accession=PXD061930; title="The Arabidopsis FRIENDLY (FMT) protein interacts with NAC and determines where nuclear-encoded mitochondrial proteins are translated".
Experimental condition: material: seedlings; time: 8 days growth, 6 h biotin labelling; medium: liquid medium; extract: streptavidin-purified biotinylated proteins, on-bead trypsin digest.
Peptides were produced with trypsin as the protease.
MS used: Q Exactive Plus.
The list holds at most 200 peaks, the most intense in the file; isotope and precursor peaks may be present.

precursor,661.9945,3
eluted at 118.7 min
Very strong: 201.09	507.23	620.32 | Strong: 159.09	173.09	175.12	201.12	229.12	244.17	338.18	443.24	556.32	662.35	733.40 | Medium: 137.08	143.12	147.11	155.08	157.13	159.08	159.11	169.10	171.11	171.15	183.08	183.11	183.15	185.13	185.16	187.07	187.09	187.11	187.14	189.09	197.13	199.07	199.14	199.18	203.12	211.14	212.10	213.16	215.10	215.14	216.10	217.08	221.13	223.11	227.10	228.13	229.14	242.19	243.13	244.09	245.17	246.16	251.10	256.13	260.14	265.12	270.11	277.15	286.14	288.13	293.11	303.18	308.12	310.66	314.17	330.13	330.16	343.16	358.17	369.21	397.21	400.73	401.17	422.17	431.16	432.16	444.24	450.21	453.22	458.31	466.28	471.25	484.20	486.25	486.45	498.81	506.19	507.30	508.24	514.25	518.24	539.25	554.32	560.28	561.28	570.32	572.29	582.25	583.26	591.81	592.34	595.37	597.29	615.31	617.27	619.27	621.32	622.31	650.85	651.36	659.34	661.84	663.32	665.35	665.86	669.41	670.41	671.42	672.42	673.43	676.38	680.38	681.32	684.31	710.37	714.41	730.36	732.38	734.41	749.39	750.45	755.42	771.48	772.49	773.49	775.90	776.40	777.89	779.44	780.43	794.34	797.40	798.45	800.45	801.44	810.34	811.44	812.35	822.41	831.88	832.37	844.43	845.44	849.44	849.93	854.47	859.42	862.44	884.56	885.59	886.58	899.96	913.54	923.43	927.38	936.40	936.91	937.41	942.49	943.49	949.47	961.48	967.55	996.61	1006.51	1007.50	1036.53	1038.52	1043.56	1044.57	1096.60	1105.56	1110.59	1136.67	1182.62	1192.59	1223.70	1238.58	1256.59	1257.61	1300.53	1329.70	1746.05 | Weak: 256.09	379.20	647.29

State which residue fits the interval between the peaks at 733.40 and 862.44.
The residue mass of glutamate (E) is 129.04, which matches the gap of 129.04.

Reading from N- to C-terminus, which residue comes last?
That is arginine (R).

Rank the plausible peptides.
AEEALTISYGSELIGM[Oxidation]QR
Reliability: 0.99

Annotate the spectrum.
a2 at 173.09, y1 at 175.12, b2-H2O at 183.08, b2 at 201.09, y2 at 303.18, int SYG at 308.12, y5++ at 310.66, int EAL at 314.17, b3 at 330.13, int SEL at 330.16, b4 at 401.17, y4-CH4SO at 443.24, y4-CH4SO 13C at 444.24, y3 at 450.21, a5 at 486.25, y4 at 507.23, y4 13C at 508.24, b5 at 514.25, y5-CH4SO at 556.32, b6-H2O at 597.29, b6 at 615.31, y5 at 620.32, y5 13C at 621.32, y6-CH4SO at 669.41, y6-CH4SO 13C at 670.41, b7-H2O at 710.37, y6 at 733.40, y6 13C at 734.41, b8-H2O at 797.40, y7-CH4SO at 798.45, y7-H2O at 844.43, y7 at 862.44, y9-CH4SO at 942.49, y9-CH4SO 13C at 943.49, y8 at 949.47, y9 at 1006.51, y10-CH4SO at 1105.56, y11-CH4SO at 1192.59, y11-H2O at 1238.58, y11 at 1256.59

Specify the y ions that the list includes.
y1, y2, y3, y4, y5, y6, y7, y8, y9 and y11.

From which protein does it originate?
Clustered mitochondria protein (FMT, F4J5S1), residues 393 to 410; number of other genes with the same peptide: 5.